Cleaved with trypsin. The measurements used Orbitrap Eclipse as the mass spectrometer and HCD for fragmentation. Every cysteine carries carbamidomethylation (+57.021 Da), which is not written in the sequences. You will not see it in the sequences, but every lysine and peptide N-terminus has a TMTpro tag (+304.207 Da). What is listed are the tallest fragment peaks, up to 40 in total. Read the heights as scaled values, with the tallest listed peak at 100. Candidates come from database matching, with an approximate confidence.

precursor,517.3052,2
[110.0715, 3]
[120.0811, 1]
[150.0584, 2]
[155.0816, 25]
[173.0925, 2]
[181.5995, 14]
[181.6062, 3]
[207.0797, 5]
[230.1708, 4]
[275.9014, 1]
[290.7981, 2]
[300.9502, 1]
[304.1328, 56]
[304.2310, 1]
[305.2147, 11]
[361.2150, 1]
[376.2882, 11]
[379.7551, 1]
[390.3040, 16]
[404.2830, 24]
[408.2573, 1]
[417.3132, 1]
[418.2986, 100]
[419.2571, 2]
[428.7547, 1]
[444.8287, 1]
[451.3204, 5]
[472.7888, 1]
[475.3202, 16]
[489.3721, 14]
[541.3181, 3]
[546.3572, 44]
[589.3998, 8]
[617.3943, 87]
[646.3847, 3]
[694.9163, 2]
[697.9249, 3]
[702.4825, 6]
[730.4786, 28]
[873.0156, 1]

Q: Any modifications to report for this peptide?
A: No, none.

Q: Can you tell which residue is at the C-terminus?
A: Methionine, i.e. M.

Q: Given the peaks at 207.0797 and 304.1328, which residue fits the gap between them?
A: The observed gap, 97.0531, agrees with the residue mass of proline (P), 97.0528.

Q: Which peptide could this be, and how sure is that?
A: VAAALPGM (confidence 99%)

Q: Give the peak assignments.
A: 150.0584 y1, 207.0797 y2, 304.1328 y3, 404.2830 b1, 475.3202 b2, 546.3572 b3, 617.3943 b4, 730.4786 b5, 376.2882 a1, 589.3998 a4, 702.4825 a5, 155.0816 int. PG, 305.2147 tag ion